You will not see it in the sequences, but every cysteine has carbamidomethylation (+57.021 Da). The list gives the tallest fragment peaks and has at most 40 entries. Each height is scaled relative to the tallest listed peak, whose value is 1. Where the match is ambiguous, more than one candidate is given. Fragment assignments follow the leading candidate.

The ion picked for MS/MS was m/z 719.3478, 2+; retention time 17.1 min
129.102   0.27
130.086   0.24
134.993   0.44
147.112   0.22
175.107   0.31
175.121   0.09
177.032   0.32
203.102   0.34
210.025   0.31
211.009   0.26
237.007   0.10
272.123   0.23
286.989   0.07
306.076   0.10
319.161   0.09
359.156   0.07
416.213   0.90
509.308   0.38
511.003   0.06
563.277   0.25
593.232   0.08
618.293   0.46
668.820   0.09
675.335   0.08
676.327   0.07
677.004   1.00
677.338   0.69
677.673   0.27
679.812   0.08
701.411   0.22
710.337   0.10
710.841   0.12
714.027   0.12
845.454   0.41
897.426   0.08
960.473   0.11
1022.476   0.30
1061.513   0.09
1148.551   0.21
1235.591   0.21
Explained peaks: 129.102 (y1-H2O), 130.086 (y1-NH3), 147.112 (y1), 175.107 (a2), 203.102 (b2), 272.123 (b3-H2O), 319.161 (y3), 359.156 (b4-H2O), 416.213 (y4), 563.277 (y5), 593.232 (b6), 618.293 (y12^2+), 668.820 (y13^2+), 710.337 (parent-H2O^2+), 710.841 (parent-NH3^2+), 845.454 (y8), 960.473 (y9), 1022.476 (b10), 1061.513 (y10), 1148.551 (y11), 1235.591 (y12)
Top hit: TTSSTDGPKFPGDK [99%]
PTMs: none
Precursor error: +1.9 ppm
Bond coverage: 10 of 13
From protein: CCR4-NOT transcription complex subunit 2 (CNOT2, Q9NZN8)
Organism: Homo sapiens
Observed mass: 1436.681 Da

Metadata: Species of origin: Homo sapiens. Sample conditions: strain: HEK293; material: cells; method: affinity purification LC-MS/MS, Q Exactive. Digested with trypsin. Fragmentation method: HCD.